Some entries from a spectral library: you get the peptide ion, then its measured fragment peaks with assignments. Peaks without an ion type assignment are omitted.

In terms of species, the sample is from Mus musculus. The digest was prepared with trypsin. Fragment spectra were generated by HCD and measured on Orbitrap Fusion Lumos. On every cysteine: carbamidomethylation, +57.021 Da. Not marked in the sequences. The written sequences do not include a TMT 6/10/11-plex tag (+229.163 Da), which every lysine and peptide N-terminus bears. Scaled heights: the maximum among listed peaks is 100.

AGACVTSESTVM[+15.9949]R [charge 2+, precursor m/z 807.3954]
175.119 | 4 "y1"
230.170 | 7 "intact tag"
273.212 | 3 "a1"
301.207 | 5 "b1"
305.127 | 1 "y2-NH3"
358.229 | 2 "b2"
401.271 | 2 "a3"
429.266 | 3 "b3"
545.305 | 4 "y5-CH4SO"
561.302 | 2 "a4"
589.296 | 6 "b4"
660.370 | 2 "a5"
688.364 | 6 "b5"
761.378 | 1 "y7-CH4SO"
775.395 | 100 "p-CH4SO²⁺"
789.412 | 6 "b6"
862.425 | 3 "y8-CH4SO"
876.444 | 3 "b7"
961.496 | 3 "y9-CH4SO"
977.491 | 2 "a8"
987.475 | 1 "b8-H2O"
1005.486 | 6 "b8"
1064.522 | 1 "a9"
1074.507 | 1 "b9-H2O"
1092.518 | 4 "b9"
1121.526 | 4 "y10-CH4SO"
1165.573 | 1 "a10"
1175.556 | 3 "b10-H2O"
1192.562 | 2 "y11-CH4SO"
1193.566 | 4 "b10"
1249.583 | 9 "y12-CH4SO"
1264.640 | 7 "a11"
1274.623 | 2 "b11-H2O"
1292.635 | 2 "b11"
Probability correct: 99%

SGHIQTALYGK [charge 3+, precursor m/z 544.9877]
136.076 | 16 "Y immonium"
145.097 | 2 "internal TA-CO"
173.092 | 2 "internal TA"
212.103 | 6 "internal QT-H2O"
230.113 | 3 "internal QT"
230.170 | 16 "intact tag"
242.148 | 17 "internal IQ"
249.160 | 9 "internal LY-CO"
256.145 | 21 "b3²⁺"
277.154 | 2 "internal LY"
283.140 | 2 "internal QTA-H2O"
301.151 | 2 "internal QTA"
312.687 | 7 "b4²⁺"
317.202 | 2 "b1"
346.229 | 1 "a2"
367.711 | 2 "b5-H2O²⁺"
374.224 | 14 "b2"
376.276 | 14 "y1"
376.716 | 28 "b5²⁺"
418.235 | 55 "b6-H2O²⁺"
427.240 | 9 "b6²⁺"
433.297 | 48 "y2"
453.753 | 11 "b7-H2O²⁺"
462.759 | 5 "b7²⁺"
483.288 | 22 "a3"
496.294 | 1 "y7-H2O²⁺"
511.282 | 100 "b3"
596.361 | 64 "y3"
624.366 | 35 "b4"
709.444 | 31 "y4"
724.429 | 1 "a5"
752.424 | 5 "b5"
780.481 | 17 "y5"
835.464 | 1 "b6-H2O"
853.473 | 2 "b6"
863.517 | 1 "y6-H2O"
881.528 | 17 "y6"
896.514 | 1 "a7"
924.509 | 3 "b7"
992.562 | 2 "y7-NH3"
1009.588 | 3 "y7"
Probability correct: 99%